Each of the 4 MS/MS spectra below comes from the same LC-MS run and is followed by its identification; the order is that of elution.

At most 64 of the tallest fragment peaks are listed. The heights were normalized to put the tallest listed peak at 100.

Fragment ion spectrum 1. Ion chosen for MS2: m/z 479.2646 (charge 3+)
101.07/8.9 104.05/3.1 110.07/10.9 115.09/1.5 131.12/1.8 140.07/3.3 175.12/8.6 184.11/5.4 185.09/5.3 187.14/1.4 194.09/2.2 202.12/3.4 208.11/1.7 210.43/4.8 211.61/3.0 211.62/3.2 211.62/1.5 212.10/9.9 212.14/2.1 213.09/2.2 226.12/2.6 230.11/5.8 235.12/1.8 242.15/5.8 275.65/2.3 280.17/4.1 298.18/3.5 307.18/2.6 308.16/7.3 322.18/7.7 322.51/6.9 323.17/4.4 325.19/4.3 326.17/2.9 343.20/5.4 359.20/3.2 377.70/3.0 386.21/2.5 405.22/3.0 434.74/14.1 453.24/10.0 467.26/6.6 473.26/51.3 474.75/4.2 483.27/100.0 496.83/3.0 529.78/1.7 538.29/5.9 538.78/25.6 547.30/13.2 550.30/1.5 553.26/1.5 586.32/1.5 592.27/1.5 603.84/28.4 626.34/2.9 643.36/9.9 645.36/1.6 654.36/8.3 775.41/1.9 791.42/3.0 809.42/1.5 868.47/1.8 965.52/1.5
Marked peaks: 175.12 -> y1 +R, 643.36 -> y6, 322.18 -> y6++, 386.21 -> y7++ +Q, 868.47 -> y8 +P, 434.74 -> y8++, 965.52 -> y9 +P, 483.27 -> y9++, 547.30 -> y10++ +Q, 603.84 -> y11++ +I, 654.36 -> y12++ +T, 230.11 -> b2 +QT, 343.20 -> b3 +I, 626.34 -> y6-NH3, 377.70 -> y7-NH3++, 474.75 -> y9-NH3++, 538.29 -> y10-H2O++, 538.78 -> y10-NH3++, 645.36 -> y12-H2O++, 212.10 -> b2-H2O, 213.09 -> b2-NH3, 325.19 -> b3-H2O, 326.17 -> b3-NH3, 453.24 -> b4-H2O, 550.30 -> b5-H2O, 775.41 -> b7-H2O, 101.07 -> a1, 202.12 -> a2, 473.26 -> parent-H2O+++, 226.12 -> QP internal, 242.15 -> IQ internal, 323.17 -> QPP internal
Best hit: QTIQPPQPTGGRR
Match probability: 0.99
Explained intensity: 77% | Source protein: Cyclic AMP-responsive element-binding protein 5 (CREB5, Q02930)

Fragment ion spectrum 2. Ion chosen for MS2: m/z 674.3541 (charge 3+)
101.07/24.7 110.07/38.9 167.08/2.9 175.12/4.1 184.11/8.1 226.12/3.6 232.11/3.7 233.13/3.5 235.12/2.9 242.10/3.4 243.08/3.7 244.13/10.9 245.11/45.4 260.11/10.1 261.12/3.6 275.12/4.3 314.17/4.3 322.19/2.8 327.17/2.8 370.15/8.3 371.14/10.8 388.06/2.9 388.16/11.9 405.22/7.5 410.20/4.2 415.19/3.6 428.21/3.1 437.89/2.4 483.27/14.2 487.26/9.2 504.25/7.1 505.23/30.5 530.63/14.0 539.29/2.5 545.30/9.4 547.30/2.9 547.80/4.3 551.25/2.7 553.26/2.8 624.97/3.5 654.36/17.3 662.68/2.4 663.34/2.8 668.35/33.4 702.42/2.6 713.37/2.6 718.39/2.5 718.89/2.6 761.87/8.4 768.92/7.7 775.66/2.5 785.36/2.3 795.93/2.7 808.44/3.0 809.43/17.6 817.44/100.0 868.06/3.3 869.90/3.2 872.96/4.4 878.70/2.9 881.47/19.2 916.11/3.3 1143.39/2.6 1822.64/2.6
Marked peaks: 175.12 -> y1 +R, 322.19 -> y6++, 483.27 -> y9++ +PPQ, 547.30 -> y10++ +Q, 654.36 -> y12++ +TI, 718.39 -> y13++ +Q, 768.92 -> y14++ +T, 817.44 -> y15++ +P, 545.30 -> y15+++, 881.47 -> y16++ +Q, 260.11 -> b2 +QM, 388.16 -> b3 +Q, 808.44 -> y15-H2O++, 872.96 -> y16-NH3++, 242.10 -> b2-H2O, 243.08 -> b2-NH3, 370.15 -> b3-H2O, 371.14 -> b3-NH3, 101.07 -> a1, 232.11 -> a2, 668.35 -> parent-H2O+++, 226.12 -> QP internal, 327.17 -> QPT internal, 428.21 -> PTQT internal, 718.89 -> y13++ isotope
Best hit: QMQPTQTIQPPQPTGGRR
Match probability: 0.99
Explained intensity: 52% | Source protein: Cyclic AMP-responsive element-binding protein 5 (CREB5, Q02930)

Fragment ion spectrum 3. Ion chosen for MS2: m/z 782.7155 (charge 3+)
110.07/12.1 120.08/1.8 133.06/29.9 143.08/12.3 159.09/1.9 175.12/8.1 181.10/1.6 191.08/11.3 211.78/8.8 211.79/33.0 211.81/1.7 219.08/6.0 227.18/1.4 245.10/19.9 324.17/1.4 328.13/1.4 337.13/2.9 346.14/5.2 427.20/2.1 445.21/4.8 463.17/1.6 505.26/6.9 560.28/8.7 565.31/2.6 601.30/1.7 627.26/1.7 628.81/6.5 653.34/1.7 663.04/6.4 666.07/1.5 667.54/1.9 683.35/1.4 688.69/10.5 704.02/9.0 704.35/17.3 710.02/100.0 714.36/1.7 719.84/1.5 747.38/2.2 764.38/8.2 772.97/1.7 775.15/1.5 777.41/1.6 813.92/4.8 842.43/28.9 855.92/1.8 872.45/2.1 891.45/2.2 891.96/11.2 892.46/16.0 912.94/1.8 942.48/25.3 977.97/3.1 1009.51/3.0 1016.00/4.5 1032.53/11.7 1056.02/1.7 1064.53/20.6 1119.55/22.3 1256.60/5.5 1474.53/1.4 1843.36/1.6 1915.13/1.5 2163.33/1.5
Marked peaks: 175.12 -> y1 +R, 777.41 -> y7, 891.45 -> y8 +N, 1119.55 -> y10 +PM, 560.28 -> y10++, 1256.60 -> y11 +H, 628.81 -> y11++, 764.38 -> y14++ +TGI, 813.92 -> y15++ +V, 842.43 -> y16++ +G, 891.96 -> y17++ +V, 942.48 -> y18++ +T, 1016.00 -> y19++ +M[+15.9949], 1064.53 -> y20++ +P, 710.02 -> y20+++, 219.08 -> b2 +SM, 463.17 -> b4 +PM[+15.9949], 1032.53 -> y20-CH4SO++, 1056.02 -> y20-NH3++, 191.08 -> a2, 328.13 -> PM[+15.9949]T-H2O internal, 346.14 -> PM[+15.9949]T internal, 445.21 -> PM[+15.9949]TV internal, 601.30 -> PM[+15.9949]TVGV internal, 110.07 -> imm H, 892.46 -> y17++ isotope
Best hit: SMPM[+15.9949]TVGVTGIHPMNSISSLDR
Match probability: 0.99
Explained intensity: 62% | Source protein: Autism susceptibility gene 2 protein (AUTS2, Q8WXX7)

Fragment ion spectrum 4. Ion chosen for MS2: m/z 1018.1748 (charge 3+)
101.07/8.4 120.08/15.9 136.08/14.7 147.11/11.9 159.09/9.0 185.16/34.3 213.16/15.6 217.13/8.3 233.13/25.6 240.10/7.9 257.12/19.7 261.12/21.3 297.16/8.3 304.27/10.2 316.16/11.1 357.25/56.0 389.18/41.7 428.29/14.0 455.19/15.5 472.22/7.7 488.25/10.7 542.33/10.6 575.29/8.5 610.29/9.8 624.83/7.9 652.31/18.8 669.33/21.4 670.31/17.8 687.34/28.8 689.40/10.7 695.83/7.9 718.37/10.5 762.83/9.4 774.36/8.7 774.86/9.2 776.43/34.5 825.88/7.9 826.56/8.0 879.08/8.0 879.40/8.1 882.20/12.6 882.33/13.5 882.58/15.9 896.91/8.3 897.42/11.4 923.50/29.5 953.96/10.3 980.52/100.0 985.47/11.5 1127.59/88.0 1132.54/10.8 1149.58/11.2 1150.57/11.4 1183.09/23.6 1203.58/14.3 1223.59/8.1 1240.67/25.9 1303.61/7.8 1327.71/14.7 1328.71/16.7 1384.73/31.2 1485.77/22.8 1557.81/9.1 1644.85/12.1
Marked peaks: 147.11 -> y1 +K, 357.25 -> y3 +PL, 428.29 -> y4 +A, 542.33 -> y5 +N, 689.40 -> y6 +F, 776.43 -> y7 +S, 923.50 -> y8 +F, 980.52 -> y9 +G, 1127.59 -> y10 +F, 1240.67 -> y11 +L, 1327.71 -> y12 +S, 1384.73 -> y13 +G, 1485.77 -> y14 +T, 825.88 -> b16-H2O++, 316.16 -> PFA internal, 120.08 -> imm F, 1328.71 -> y12 isotope
Best hit: [+42.0106]-SSEKSKPFAFGNSSATGSLFGFSFNAPLK
Match probability: 0.90
Explained intensity: 44%

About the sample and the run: Sample origin: Homo sapiens. Recorded for this sample: strain: U2OS; material: cells; extract: SUMO-modified peptides enriched; method: Q Exactive HF, fractionated; fraction: fraction 6. Tandem mass spectra were obtained by HCD.